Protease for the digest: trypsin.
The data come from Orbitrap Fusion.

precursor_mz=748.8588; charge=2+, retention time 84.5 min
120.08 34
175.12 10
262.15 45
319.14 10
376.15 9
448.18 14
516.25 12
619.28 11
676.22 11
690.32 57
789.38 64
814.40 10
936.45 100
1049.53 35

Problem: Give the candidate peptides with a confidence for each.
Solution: FGNELFVANAGDSR, secure

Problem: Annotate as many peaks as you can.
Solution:
- y1, 175.12
- y2, 262.15
- y6, 619.28
- y7, 690.32
- y8, 789.38
- y9, 936.45
- y10, 1049.53
- b3, 319.14
- b4, 448.18
- immonium F, 120.08

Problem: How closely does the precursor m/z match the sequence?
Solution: Against the calculated m/z of 748.8601, the error is -1.7 ppm.

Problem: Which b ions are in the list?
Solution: b3 and b4.